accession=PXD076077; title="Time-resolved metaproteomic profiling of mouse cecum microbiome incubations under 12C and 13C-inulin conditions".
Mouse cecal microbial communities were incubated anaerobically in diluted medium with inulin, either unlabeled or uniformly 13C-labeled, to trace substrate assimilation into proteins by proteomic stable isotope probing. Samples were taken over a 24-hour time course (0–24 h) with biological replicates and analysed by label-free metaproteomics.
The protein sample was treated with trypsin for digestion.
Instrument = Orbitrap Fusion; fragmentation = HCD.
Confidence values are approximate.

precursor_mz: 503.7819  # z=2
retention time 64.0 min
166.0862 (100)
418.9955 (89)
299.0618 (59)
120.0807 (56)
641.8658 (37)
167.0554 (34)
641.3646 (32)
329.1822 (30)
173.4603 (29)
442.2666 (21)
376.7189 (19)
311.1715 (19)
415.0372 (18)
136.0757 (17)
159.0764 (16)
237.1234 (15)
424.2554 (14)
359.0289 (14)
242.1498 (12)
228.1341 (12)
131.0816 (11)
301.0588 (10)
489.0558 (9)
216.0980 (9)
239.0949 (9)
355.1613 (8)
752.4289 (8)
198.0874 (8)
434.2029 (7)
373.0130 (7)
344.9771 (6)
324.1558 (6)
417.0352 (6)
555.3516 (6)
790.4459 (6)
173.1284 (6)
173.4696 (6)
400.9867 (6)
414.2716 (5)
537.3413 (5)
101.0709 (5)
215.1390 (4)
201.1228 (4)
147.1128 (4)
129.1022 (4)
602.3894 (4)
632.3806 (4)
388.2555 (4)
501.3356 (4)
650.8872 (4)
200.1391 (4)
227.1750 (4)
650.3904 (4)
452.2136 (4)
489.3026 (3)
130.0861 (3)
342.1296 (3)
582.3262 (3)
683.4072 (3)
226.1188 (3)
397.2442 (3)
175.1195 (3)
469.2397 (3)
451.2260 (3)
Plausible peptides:
#1 INTILQSAF (99%)
Modified residues: none; Cleavages seen: 7 of 8; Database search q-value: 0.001; Stretches of unproven order: I1-N2
Ions assigned:
101.0709,immonium Q
120.0807,immonium F
166.0862,y1
200.1391,a2
228.1341,b2
237.1234,y2
311.1715,b3-18
324.1558,y3
329.1822,b3
414.2716,a4
424.2554,b4-18
434.2029,y4-18
442.2666,b4
452.2136,y4
537.3413,b5-18
555.3516,b5
683.4072,b6
752.4289,b7-18